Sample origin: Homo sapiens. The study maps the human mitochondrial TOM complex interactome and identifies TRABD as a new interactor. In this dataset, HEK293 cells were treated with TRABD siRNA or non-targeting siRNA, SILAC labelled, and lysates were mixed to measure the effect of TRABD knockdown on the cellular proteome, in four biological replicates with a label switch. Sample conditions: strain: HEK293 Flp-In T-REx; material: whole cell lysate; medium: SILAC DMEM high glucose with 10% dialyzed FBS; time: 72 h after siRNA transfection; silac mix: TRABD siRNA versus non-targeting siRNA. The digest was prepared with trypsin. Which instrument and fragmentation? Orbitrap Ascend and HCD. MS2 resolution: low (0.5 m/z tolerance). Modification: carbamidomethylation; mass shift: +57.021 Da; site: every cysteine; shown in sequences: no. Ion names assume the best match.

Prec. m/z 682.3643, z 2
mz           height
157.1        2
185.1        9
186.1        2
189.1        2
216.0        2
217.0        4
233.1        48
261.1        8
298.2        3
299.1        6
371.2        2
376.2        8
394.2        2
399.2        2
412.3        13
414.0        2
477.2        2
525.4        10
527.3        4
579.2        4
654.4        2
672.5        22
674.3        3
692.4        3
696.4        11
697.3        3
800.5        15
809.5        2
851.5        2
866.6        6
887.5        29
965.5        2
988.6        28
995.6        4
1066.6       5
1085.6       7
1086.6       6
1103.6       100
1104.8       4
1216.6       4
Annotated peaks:
m/z 185.1: y_1 +R(+10)
m/z 299.1: y_2 +N
m/z 412.3: y_3 +L
m/z 525.4: y_4 +I
m/z 672.5: y_5 +F
m/z 800.5: y_6 +Q
m/z 887.5: y_7 +S
m/z 988.6: y_8 +T
m/z 1103.6: y_9 +D
m/z 1216.6: y_10 +I
m/z 261.1: b_2 +FI
m/z 376.2: b_3 +D
m/z 477.2: b_4 +T
m/z 692.4: b_6 +SQ
m/z 394.2: y_3-H2O
m/z 654.4: y_5-H2O
m/z 1085.6: y_9-H2O
m/z 674.3: b_6-H2O
m/z 233.1: a_2
m/z 1104.8: y_9+i
Top candidate: FIDTSQFILNR(+10) (very high, 99%)
Molecular formula: C56[13C]6H96N12[15N]4O18 | Calculated mass: 1362.7171 Da | Share of listed intensity explained: 82% | Cleavages seen: 10 of 10 | Protein match: Mitochondrial import inner membrane translocase subunit Tim8 A (TIMM8A, O60220) | Organism: Homo sapiens | Neutral mass: 1362.714 Da | Stretches of unproven order: none